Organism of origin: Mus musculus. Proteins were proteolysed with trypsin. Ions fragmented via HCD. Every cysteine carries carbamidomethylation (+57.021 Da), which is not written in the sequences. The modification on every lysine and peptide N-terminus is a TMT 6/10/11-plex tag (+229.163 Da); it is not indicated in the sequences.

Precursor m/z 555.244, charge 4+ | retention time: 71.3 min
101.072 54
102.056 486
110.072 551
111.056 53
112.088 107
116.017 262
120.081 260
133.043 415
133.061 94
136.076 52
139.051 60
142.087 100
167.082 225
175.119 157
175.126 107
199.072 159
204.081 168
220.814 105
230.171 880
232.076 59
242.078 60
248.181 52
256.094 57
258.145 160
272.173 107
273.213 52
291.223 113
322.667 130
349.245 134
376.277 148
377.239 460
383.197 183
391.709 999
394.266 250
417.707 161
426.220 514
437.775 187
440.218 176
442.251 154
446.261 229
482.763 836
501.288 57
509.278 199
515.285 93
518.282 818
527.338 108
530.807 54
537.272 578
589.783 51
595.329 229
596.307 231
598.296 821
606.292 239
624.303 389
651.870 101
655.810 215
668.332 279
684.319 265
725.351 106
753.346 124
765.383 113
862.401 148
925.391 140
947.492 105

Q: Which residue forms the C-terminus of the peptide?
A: The residue is arginine (R).

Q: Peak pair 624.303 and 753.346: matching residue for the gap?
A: The observed gap, 129.043, agrees with the residue mass of glutamate (E), 129.043.

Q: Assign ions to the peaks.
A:
ion	m/z
Imm-E	102.06
Imm-R-NH3	112.09
Imm-F	120.08
Imm-C(cam)	133.04
y1	175.12
int CA-CO	204.08
cleaved tag	230.17
int CA	232.08
y2	272.17
a1	349.25
b1	377.24
y6-NH3^2	383.20
y6^2	391.71
y7-H3PO4^2	426.22
y8-H3PO4^2	482.76
a2	509.28
y9-H3PO4^2	518.28
b2	537.27
a3	596.31
y10-H3PO4^2	598.30
b3-H2O	606.29
b3	624.30
y11-H3PO4^2	655.81
y5-NH3	668.33
y12-H3PO4^2	684.32
a4	725.35
b4	753.35
y6-NH3	765.38
b6	925.39

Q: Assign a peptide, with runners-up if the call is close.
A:
1. FCSEGDCAIS[Phospho]PPRCPR | near certain